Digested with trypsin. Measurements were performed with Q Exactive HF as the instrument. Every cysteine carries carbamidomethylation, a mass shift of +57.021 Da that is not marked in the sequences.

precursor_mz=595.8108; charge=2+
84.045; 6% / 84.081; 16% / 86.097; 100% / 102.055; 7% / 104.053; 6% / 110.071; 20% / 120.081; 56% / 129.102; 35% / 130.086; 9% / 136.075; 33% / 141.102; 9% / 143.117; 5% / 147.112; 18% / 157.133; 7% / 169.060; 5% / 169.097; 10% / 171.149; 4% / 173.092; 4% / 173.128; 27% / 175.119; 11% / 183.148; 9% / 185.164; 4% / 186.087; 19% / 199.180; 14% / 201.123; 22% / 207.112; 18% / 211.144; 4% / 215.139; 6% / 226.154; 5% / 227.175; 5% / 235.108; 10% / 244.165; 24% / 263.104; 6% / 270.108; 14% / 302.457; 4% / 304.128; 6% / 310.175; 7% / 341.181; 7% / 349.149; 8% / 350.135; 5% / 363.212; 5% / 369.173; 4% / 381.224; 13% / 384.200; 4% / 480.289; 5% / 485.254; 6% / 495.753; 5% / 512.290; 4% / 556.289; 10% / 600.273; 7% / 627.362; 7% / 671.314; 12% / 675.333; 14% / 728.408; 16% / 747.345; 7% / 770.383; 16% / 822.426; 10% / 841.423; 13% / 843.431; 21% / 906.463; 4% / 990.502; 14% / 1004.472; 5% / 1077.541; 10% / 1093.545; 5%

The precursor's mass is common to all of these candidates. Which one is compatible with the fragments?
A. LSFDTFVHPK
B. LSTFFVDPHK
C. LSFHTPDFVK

Option: A; peptide: LSFDTFVHPK. The counts of b and y ions that match are 11 for A, 6 for B and 7 for C.

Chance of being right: 0.90
Interpreted peaks:
y1: 147.112
y2: 244.165
y3: 381.224
y4: 480.289
y5: 627.362
y6: 728.408
y7: 843.431
y8: 990.502
y8^2+: 495.753
y9: 1077.541
b2: 201.123
y1-18: 129.102
y1-17: 130.086
y2-18: 226.154
y3-18: 363.212
a2: 173.128
SF-28 internal: 207.112
SF internal: 235.108
FD internal: 263.104
SFD internal: 350.135
FVH internal: 384.200
imm K-17: 84.081
imm L/I: 86.097
imm H: 110.071
imm F: 120.081